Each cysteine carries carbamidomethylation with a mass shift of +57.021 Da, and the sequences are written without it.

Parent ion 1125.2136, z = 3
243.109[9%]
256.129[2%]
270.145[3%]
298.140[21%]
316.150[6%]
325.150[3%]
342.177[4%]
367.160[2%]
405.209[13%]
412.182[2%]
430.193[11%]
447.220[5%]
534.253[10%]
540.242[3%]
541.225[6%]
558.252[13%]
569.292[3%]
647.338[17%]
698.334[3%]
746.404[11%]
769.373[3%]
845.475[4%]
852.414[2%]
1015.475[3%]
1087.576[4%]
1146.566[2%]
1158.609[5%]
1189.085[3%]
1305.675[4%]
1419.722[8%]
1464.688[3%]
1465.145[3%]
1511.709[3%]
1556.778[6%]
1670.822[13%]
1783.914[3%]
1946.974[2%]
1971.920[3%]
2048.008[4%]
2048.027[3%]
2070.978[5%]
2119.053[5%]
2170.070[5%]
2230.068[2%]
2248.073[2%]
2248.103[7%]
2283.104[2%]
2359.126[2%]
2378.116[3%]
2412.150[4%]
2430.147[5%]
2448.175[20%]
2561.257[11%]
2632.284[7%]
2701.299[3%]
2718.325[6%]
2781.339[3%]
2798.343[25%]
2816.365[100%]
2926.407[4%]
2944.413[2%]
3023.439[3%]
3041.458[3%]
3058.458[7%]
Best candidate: DTVNQPSALAEEATYINHNFANQVVLEGNSK
Confidence in the match: very strong, 99%
Formula: C145H225N41O52; Calculated mass: 3372.6222 Da; Share of listed intensity explained: 78%; Precursor neutral mass: 3372.619 Da; Residues whose order the peaks leave open: D1-V3, P6-S7, N22-Q23, G28-K31
What each peak is:
  2816.365 y26
  298.140 b3-H2O
  2448.175 y22
  647.338 y6
  558.252 b5
  405.209 y4
  1670.822 y15
  2561.257 y23
  746.404 y7
  430.193 b4
  534.253 y5
  243.109 internal-NQ
  1419.722 y13
  3058.458 y28
  2248.103 y20
  2632.284 y24
  541.225 b5-NH3
  1556.778 y14
  316.150 b3
  2119.053 y19
  2430.147 y22-H2O
  1158.609 y11
  845.475 y8
  1087.576 y10
  342.177 internal-VNQ
  2926.407 y27-H2O
  1305.675 y12
  1189.085 y21 2+
  2048.027 y18
  1783.914 y16
  2701.299 y25-H2O
  569.292 internal-PSALAE
  3041.458 y28-NH3
  540.242 b5-H2O
  1946.974 y17
  256.129 internal-PSA
  2944.413 y27
  412.182 b4-H2O
  2230.068 y20-H2O
  2359.126 y21-H2O

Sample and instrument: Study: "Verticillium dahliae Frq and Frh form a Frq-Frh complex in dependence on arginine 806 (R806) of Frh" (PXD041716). The sample originates from Verticillium dahliae JR2. Enzyme: trypsin. The mass spectrometer used for acquisition was Q Exactive HF. Multiply charged fragments may be listed at their singly charged m/z, since the data were charge-deconvoluted.